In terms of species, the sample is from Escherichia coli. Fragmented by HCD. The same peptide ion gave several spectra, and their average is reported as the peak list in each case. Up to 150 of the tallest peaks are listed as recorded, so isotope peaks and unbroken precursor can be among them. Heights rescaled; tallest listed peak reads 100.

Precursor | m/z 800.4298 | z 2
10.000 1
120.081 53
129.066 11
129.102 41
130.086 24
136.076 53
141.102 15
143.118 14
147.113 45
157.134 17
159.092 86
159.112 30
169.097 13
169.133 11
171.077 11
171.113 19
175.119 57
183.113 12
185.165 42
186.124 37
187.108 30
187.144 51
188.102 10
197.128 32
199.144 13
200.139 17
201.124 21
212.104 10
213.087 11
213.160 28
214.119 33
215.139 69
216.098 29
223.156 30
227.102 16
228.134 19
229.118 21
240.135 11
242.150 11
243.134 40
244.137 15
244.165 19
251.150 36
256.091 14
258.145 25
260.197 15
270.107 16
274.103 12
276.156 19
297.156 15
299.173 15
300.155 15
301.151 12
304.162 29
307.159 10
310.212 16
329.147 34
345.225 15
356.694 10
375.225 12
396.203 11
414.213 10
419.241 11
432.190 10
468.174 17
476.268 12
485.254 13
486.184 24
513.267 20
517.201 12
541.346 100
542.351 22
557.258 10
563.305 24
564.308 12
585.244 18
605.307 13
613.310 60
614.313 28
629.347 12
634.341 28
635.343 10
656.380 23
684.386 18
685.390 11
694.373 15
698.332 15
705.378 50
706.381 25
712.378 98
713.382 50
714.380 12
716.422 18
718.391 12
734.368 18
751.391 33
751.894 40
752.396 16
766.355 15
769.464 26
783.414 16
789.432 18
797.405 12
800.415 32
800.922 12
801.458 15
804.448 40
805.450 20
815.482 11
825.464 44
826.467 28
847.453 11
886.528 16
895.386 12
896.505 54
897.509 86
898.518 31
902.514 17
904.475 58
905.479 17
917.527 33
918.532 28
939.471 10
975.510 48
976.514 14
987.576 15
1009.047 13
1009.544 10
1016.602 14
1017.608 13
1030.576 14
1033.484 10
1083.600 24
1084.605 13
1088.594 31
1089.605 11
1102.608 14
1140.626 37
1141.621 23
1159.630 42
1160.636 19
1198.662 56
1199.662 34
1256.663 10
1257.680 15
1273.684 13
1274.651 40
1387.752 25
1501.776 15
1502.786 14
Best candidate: SVNTPAQLAIADMLR
Est. probability: 85%
Could also be: SVNTPAQLALADMLR - 5%
PTMs: none; Chemical formula: C68H118N20O22S; Theoretical neutral mass: 1598.8450 Da; Intensity explained: 10%; Bonds covered: 10 of 14; Order not shown by the fragments: S1-V2, P5-A6, A11-D12, M13-L14
Assigned peaks under the best match:
y1+ 175.12
y3+ 419.24
y5+ 605.31
y6+ 718.39
y7+ 789.43
y8+ 902.51
y9+ 1030.58
y11+ 1198.66
b2+ 187.11
b3+ 301.15
y10-H2O+ 1083.60
b2-H2O+ 169.10
a2+ 159.11
y10-H2O+ M+1 1084.61
y11+ M+1 1199.66